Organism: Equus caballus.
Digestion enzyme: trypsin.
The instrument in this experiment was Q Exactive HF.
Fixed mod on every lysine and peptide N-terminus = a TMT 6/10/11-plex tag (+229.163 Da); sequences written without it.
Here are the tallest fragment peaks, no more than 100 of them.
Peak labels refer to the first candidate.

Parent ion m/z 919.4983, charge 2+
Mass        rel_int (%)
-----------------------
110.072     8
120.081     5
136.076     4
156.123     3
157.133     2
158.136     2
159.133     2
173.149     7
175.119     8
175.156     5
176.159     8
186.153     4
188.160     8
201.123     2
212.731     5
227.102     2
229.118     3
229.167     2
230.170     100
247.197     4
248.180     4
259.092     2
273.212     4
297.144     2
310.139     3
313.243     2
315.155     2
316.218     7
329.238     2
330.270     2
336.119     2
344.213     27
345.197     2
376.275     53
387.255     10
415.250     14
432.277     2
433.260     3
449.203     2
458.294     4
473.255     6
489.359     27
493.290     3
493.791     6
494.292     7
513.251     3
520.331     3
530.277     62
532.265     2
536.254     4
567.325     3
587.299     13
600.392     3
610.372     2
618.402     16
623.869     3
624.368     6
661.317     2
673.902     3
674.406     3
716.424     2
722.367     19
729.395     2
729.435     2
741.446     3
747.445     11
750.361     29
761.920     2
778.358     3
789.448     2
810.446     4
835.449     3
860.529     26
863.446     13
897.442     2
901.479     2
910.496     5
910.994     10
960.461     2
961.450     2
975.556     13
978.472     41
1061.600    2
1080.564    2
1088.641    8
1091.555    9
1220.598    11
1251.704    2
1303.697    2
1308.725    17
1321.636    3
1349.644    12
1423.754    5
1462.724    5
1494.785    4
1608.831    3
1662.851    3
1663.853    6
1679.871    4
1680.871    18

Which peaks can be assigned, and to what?
376.275 is y1 +K | 489.359 is y2 +L | 618.402 is y3 +E | 747.445 is y4 +E | 860.529 is y5 +L | 975.556 is y6 +D | 1088.641 is y7 +I | 1251.704 is y8 +Y | 1308.725 is y9 +G | 1423.754 is y10 +D | 1494.785 is y11 +A | 344.213 is b1 +N | 415.250 is b2 +A | 530.277 is b3 +D | 587.299 is b4 +G | 750.361 is b5 +Y | 863.446 is b6 +I | 978.472 is b7 +D | 1091.555 is b8 +L | 1220.598 is b9 +E | 1349.644 is b10 +E | 1462.724 is b11 +L | 600.392 is y3-H2O | 729.435 is y4-H2O | 513.251 is b3-NH3 | 960.461 is b7-H2O | 961.450 is b7-NH3 | 316.218 is a1 | 387.255 is a2 | 722.367 is a5 | 835.449 is a6 | 910.496 is parent-H2O++ | 910.994 is parent-NH3++ | 201.123 is internal-ID-CO | 229.118 is internal-ID | 259.092 is internal-EE | 336.119 is internal-DGY | 449.203 is internal-DGYI | 136.076 is imm Y | 230.170 is cleaved tag

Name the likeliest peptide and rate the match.
NADGYIDLEELK (prob. 0.99)

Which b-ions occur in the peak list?
b1, b2, b3, b4, b5, b6, b7, b8, b9, b10 and b11.

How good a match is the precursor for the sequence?
The calculated m/z equals 919.5010; accordingly, the error equals -3.0 ppm.

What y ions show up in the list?
y1, y2, y3, y4, y5, y6, y7, y8, y9, y10 and y11.